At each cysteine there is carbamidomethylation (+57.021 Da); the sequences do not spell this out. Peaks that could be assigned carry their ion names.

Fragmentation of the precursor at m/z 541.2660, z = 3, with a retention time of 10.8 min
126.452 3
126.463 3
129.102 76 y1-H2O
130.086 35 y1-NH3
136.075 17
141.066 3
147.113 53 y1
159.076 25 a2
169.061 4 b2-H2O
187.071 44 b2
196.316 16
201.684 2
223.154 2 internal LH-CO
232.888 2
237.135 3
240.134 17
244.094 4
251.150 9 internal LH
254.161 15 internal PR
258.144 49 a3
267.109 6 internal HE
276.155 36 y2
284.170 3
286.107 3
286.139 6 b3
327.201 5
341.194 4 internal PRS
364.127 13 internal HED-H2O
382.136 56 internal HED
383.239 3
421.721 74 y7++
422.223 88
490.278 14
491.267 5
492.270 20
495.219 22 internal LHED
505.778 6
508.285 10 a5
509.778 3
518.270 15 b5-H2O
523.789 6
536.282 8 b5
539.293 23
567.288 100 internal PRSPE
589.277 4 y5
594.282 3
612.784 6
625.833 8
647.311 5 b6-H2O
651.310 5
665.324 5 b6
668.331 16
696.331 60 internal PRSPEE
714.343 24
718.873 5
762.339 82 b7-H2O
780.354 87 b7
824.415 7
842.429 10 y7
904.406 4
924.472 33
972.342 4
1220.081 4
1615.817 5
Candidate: EGVLHEDPRSPEEK
Match probability: 0.99
PTMs: none; Chemical formula: C68H108N20O26; Calculated monoisotopic mass: 1620.7744 Da; Share of listed intensity explained: 71%; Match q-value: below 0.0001

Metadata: Derived from Sordaria macrospora. Sample details: strain: R19027 (wild type); genotype: wild type; genome: PRJNA391581; material: mycelium; time: 7 days; medium: BMM liquid medium; method: trypsin digestion, pH 8. The enzyme used for digestion was trypsin.